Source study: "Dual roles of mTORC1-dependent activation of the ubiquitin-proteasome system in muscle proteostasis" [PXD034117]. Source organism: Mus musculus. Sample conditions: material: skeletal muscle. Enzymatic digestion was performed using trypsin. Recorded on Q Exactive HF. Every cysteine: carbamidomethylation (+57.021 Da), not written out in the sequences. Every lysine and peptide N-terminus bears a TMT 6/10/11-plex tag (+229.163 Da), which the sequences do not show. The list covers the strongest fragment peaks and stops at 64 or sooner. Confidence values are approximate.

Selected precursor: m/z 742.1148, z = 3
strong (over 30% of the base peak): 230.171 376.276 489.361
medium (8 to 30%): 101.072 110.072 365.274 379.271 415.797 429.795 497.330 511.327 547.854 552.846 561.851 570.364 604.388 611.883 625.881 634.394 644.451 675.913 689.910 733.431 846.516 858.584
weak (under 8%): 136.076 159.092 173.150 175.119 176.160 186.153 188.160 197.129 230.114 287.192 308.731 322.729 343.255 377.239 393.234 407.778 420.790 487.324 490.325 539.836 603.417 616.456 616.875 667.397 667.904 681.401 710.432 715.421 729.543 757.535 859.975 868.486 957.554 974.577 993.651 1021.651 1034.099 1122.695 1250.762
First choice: GKLTYTQQLEDLK
Match confidence: 99%
Modifications: only the fixed ones; Formula: C92[13C]12H173N20[15N]3O29; Theoretical neutral mass: 2223.3083 Da; Precursor error: +6.4 ppm; Share of listed intensity explained: 70%; Backbone bonds with an ion: 12 of 12; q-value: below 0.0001; From protein: Myosin-7 (Myh7, Q91Z83); Location: 1304-1316; Taxon: Mus musculus; Order taken from the database: none
Interpreted peaks: 101.072 imm Q, 136.076 imm Y, 230.114 internal TQ, 230.171 tag ion, 287.192 b1, 322.729 b2++, 376.276 y1, 379.271 b3++, 420.790 b4-H2O++, 429.795 b4++, 489.361 y2, 511.327 b5++, 552.846 b6-H2O++, 561.851 b6++, 604.388 y3, 616.456 a2, 616.875 b7-H2O++, 625.881 b7++, 644.451 b2, 681.401 b8-NH3++, 689.910 b8++, 715.421 y4-H2O, 729.543 a3, 733.431 y4, 757.535 b3, 846.516 y5, 858.584 b4, 859.975 b11-NH3++, 868.486 b11++, 957.554 y6-NH3, 974.577 y6, 993.651 a5, 1021.651 b5, 1122.695 b6, 1250.762 b7